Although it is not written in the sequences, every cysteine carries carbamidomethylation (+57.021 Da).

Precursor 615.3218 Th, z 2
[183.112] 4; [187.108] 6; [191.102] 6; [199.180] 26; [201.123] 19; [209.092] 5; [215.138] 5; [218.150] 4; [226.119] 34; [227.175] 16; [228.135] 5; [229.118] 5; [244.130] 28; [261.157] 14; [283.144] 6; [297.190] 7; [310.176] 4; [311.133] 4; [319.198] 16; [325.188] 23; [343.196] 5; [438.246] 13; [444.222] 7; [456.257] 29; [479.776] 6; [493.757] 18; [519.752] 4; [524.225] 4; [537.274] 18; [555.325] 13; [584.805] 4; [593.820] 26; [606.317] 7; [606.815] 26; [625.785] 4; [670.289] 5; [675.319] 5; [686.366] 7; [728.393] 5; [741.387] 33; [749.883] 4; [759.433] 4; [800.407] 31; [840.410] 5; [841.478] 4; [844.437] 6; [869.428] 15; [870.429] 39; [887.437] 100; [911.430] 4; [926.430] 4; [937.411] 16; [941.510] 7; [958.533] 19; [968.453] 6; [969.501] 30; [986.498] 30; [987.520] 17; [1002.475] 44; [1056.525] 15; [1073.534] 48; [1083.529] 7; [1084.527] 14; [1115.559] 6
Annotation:
y2 +AK: 218.15
y3 +T: 319.20
y4 +H: 456.26
y5 +V: 555.33
y6 +M: 686.37
y7 +N: 800.41
y8 +S: 887.44
y8^2: 444.22
y9 +V: 986.50
y9^2: 493.76
y10 +S: 1073.53
y10^2: 537.27
b2 +(carb)-LS: 244.13
b3 +V: 343.20
b6 +SNM: 675.32
b8 +VH: 911.43
b10 +TA: 1083.53
y2-NH3: 201.12
y4-H2O: 438.25
y8-H2O: 869.43
y8-NH3: 870.43
y9-NH3: 969.50
y10-NH3: 1056.53
b2-H2O: 226.12
b3-H2O: 325.19
prec-H2O^2: 606.32
prec-NH3^2: 606.82
internal SV: 187.11
Possible peptides:
1. (carb)-LSVSNMVHTAK	firm
Chemical formula: C51H88N16O17S
Mass error: +4.6 ppm
Protein match: Rab3 GTPase-activating protein catalytic subunit (RAB3GAP1, Q15042)
Residues: 378-388
Organism: Homo sapiens
Precursor neutral mass: 1228.629 Da
Order taken from the database: none

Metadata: Derived from Homo sapiens. Conditions of this sample: run type: fraction series; material: cell lysate tryptic digest; method: 2D SCX-RP UHPLC-MS/MS, long gradients; fraction: SCX 20 mM salt step. Cleaved with trypsin. Fragmentation used: HCD.